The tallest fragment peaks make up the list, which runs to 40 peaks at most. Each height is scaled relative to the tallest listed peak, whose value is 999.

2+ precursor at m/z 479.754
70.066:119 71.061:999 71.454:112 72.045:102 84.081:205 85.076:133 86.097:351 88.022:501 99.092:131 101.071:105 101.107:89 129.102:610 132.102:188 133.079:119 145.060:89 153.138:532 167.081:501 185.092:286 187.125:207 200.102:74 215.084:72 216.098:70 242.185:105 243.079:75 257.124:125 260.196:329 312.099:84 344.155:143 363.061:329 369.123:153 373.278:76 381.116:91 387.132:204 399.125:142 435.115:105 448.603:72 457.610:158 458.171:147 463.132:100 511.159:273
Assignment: (pyro)-QMSGAQIKI, almost certain, 99%
Elemental formula: C41H71N11O13S; Theoretical neutral mass: 957.4954 Da; Share of listed intensity explained: 30%; Bond coverage: 6 of 8; Residues whose order the peaks leave open: Q1-M2, S3-G4
Ions assigned:
immonium K-NH3 84.081
immonium L/I 86.097
immonium Q 101.071
immonium K 101.107
y1 132.102
a2 215.084
internal-SGA 216.098
y2-H2O 242.185
b2 243.079
internal-GAQ 257.124
y2 260.196
b3-H2O 312.099
internal-SGAQ 344.155
b4-H2O 369.123
y3 373.278
b4 387.132
b5 458.171

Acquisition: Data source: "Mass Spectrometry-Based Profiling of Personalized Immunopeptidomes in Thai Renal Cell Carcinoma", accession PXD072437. Source species: Homo sapiens. Conditions of this sample: material: kidney tumour tissue; clinical group: renal cell carcinoma; extract: HLA class I immunopeptides (W6/32 immunoprecipitation); fraction: 2. A protease was not used on the sample before the peptides were measured. The data come from Q Exactive HF.